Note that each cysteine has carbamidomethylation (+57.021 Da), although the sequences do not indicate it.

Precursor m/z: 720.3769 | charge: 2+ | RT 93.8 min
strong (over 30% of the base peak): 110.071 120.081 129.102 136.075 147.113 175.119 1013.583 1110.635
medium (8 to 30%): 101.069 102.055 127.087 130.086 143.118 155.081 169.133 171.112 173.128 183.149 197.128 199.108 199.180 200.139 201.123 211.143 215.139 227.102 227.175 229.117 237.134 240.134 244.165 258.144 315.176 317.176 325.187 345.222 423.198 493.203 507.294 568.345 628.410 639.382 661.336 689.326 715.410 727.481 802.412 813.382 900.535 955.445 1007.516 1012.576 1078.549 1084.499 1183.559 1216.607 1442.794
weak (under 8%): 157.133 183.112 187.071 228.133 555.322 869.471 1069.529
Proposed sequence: GSEGPP(ox)GDVGLIGLR (low, 40%)
Measured neutral mass: 1438.739 Da
Peak annotations: imm E at 102.055, y1 at 175.119, y3 at 345.222, y11^2+ at 555.322, y6 at 628.410, y7 at 727.481, y10 at 1012.576

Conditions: Organism of origin: Schistosoma mansoni. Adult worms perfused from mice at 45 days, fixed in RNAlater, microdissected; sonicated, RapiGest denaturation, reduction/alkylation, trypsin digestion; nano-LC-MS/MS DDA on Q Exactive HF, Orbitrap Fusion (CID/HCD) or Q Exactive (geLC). Recorded for this sample: material: male posterior third (back end); time: adult, 45 days after mouse infection; sex: male. Proteins were subjected to digestion with trypsin.